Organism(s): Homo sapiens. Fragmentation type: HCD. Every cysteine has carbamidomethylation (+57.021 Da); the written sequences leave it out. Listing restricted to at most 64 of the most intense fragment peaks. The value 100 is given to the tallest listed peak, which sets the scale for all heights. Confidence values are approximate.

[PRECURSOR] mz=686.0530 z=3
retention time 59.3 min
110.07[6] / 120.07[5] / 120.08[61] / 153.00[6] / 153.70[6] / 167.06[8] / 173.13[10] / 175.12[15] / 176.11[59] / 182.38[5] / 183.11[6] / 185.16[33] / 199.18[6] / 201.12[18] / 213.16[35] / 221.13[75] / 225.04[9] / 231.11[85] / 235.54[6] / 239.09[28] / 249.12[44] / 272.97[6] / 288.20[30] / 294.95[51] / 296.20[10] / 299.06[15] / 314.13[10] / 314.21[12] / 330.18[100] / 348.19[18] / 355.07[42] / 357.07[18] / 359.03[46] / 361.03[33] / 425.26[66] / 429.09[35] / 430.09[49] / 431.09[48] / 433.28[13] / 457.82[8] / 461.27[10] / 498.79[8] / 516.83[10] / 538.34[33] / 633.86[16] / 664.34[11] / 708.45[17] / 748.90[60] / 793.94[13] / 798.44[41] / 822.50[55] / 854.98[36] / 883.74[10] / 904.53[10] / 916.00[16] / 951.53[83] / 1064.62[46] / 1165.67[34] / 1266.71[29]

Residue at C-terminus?
R, arginine.

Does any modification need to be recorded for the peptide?
No reportable modification.

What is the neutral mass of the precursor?
2055.137 Da, the result of (m/z minus 1.00728) times 3.

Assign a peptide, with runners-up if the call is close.
FTVLVTETTLENGLIHLR (0.99)

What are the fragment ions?
110.07 -> imm H; 120.08 -> imm F; 173.13 -> TV-CO internal; 175.12 -> y_1; 183.11 -> TV-H2O internal; 185.16 -> VL-CO internal; 201.12 -> TV internal; 213.16 -> VL internal; 221.13 -> a_2; 231.11 -> b_2-H2O; 249.12 -> b_2; 288.20 -> y_2; 296.20 -> TVL-H2O internal; 314.21 -> TVL internal; 330.18 -> b_3-H2O; 348.19 -> b_3; 425.26 -> y_3; 461.27 -> b_4; 538.34 -> y_4; 633.86 -> y_11++; 708.45 -> y_6; 748.90 -> y_13++; 798.44 -> y_14++; 822.50 -> y_7; 854.98 -> y_15++; 904.53 -> y_16++; 951.53 -> y_8; 1064.62 -> y_9; 1165.67 -> y_10; 1266.71 -> y_11

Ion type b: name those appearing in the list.
b2, b3 and b4.

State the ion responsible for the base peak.
The peak at m/z 330.18 is the ion b_3-H2O, which here means the first 3 residues (FTV), charge 1+ after loss of water.